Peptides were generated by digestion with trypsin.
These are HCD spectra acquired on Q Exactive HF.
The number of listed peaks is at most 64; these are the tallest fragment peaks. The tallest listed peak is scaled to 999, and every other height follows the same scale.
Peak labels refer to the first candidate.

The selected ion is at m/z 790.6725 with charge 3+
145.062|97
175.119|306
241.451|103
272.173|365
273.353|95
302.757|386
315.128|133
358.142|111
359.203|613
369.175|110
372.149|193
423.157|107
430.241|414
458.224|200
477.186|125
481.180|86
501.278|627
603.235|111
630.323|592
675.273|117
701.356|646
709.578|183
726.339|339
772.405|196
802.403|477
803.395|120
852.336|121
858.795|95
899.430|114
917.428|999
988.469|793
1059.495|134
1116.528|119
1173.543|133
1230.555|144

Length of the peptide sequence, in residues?
Its length is 29 residues.

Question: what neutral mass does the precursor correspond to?
Neutral mass: 2368.996 Da; formula: (m/z − 1.00728) × 3.

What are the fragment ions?
145.062: b2
175.119: y1
272.173: y2
315.128: int GAAD
359.203: y3
372.149: b5-H2O
430.241: y4
477.186: b6
501.278: y5
603.235: b8-H2O
630.323: y6
701.356: y7
802.403: y8
852.336: b11
899.430: y9-H2O
917.428: y9
988.469: y10
1059.495: y11
1116.528: y12
1173.543: y13
1230.555: y14

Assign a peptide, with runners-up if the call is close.
GSSGTSGSSGSSGSGGGGAADTAEAASPR, 0.99

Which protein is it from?
tRNA (guanine(46)-N(7))-methyltransferase (CHLRE_04g213500v5, A0A2K3DTW5), residues 295 to 323.

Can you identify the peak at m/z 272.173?
Peak at m/z 272.173, assigned y2: the last 2 residues (PR), charge 1+.

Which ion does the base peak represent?
The identity of the m/z 917.428 peak is y9: the last 9 residues (DTAEAASPR), charge 1+.